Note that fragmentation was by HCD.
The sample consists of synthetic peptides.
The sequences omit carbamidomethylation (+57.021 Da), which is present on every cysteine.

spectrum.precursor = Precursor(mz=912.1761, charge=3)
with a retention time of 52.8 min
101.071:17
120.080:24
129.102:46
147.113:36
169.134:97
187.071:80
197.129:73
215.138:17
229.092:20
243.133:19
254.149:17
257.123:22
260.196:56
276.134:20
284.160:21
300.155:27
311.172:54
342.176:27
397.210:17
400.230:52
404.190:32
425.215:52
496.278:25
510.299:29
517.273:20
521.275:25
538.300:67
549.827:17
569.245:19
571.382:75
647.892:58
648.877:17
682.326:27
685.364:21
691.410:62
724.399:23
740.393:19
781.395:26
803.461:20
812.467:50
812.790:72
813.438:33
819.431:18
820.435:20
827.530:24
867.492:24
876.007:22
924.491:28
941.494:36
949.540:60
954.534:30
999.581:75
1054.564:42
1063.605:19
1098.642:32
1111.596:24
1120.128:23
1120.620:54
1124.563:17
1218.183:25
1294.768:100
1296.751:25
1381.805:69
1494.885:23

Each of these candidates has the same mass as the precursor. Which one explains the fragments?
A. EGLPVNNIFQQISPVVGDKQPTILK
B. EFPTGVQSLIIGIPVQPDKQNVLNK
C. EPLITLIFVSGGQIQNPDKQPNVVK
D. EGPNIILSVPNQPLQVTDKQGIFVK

(A)

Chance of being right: 0.99
Assigned peaks: 1294.768 -> y12; 169.134 -> internal PV-CO; 187.071 -> b2; 571.382 -> y5; 999.581 -> y9; 197.129 -> internal PV; 1381.805 -> y13; 538.300 -> internal PVNNI; 691.410 -> y13++; 949.540 -> y17++; 647.892 -> y12++; 260.196 -> y2; 1120.620 -> y20++ isotope; 311.172 -> internal PVN; 425.215 -> internal PVNN; 129.102 -> y1-H2O; 147.113 -> y1; 404.190 -> internal FQQ; 1098.642 -> y10; 300.155 -> b3; 342.176 -> internal NNI; 496.278 -> b5; 1218.183 -> y22++; 120.080 -> imm F; 827.530 -> y7; 1111.596 -> y20-NH3++; 867.492 -> y16-NH3++; 1120.128 -> y20++; 1494.885 -> y14; 876.007 -> y16++; 257.123 -> internal QQ; 284.160 -> internal SPV; 685.364 -> internal PVNNIF; 517.273 -> internal IFQQ; 229.092 -> internal NN; 276.134 -> internal FQ; 803.461 -> y15-NH3++; 819.431 -> b8-H2O; 549.827 -> y10++; 215.138 -> internal TI; 101.071 -> imm Q; 397.210 -> b4